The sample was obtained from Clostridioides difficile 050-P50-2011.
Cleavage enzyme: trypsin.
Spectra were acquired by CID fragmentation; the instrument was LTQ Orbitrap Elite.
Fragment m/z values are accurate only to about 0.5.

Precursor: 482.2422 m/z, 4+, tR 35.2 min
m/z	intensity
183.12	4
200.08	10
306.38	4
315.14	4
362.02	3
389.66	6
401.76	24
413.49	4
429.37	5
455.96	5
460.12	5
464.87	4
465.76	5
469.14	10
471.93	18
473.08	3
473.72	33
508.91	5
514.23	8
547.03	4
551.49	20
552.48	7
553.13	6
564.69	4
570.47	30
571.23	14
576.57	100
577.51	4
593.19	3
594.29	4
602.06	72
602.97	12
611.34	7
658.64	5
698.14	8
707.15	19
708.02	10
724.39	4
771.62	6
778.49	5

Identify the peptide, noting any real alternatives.
AQANEPLTEDGKFVNHR (prob. 99%)

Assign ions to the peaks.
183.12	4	b2-NH3+
200.08	10	b2+
306.38	4	?
315.14	4	?
362.02	3	?
389.66	6	?
401.76	24	y10+++
413.49	4	?
429.37	5	?
455.96	5	?
460.12	5	?
464.87	4	?
465.76	5	?
469.14	10	b9-H2O++ or b9-NH3++
471.93	18	y12+++
473.08	3	?
473.72	33	?
508.91	5	?
514.23	8	b5+
547.03	4	?
551.49	20	y9++
552.48	7	?
553.13	6	?
564.69	4	?
570.47	30	y15-H2O+++
571.23	14	?
576.57	100	y15+++
577.51	4	?
593.19	3	?
594.29	4	b6-NH3+
602.06	72	y10++
602.97	12	?
611.34	7	b6+
658.64	5	y11++
698.14	8	?
707.15	19	y12++
708.02	10	?
724.39	4	b7+
771.62	6	y13++
778.49	5	?